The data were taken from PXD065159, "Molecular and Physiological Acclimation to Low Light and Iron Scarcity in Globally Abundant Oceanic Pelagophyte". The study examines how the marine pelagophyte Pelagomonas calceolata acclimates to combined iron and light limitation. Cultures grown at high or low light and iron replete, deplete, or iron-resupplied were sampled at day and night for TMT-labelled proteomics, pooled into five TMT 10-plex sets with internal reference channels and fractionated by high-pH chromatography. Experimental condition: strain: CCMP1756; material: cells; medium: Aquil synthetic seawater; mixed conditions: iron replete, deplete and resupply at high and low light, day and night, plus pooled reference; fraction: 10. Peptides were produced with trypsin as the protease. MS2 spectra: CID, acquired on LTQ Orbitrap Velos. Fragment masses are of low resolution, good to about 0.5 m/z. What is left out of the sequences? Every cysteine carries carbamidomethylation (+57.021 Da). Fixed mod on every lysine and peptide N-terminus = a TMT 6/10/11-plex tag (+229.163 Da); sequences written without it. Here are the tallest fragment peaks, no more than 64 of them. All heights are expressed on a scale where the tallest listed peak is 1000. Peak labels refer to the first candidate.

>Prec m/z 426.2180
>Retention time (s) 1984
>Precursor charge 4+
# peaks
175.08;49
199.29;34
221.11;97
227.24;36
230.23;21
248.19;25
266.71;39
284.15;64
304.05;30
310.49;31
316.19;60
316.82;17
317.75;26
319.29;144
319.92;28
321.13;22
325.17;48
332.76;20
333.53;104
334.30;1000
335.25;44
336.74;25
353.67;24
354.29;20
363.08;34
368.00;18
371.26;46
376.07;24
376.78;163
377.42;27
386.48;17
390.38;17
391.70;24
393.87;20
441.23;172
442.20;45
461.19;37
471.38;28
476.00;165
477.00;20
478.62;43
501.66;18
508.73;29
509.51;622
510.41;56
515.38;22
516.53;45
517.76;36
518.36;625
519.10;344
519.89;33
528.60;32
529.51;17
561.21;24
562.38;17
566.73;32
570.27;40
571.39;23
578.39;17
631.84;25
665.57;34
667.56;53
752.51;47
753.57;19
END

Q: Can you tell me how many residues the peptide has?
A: Residue count: 13.

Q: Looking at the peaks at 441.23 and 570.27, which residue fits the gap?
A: Taking the difference yields 129.04, in agreement with glutamate (E), residue mass 129.04.

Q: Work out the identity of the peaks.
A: 175.08 y1 +R, 441.23 y3 +HE, 221.11 y3²⁺, 570.27 y4 +E, 334.30 y5²⁺ +P, 391.70 y6²⁺ +D, 476.00 y8²⁺ +PA, 519.10 y9²⁺ +S, 471.38 b2 +LQ, 333.53 b4²⁺ +GH, 752.51 b5 +S, 376.78 b5²⁺, 518.36 b8²⁺ +PAD, 509.51 b8-H2O²⁺, 442.20 y3+i, 753.57 b5+i

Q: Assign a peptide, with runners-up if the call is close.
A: LQGHSPADPEHER (confidence 99%)

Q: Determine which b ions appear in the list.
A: b2, b4, b5 and b8.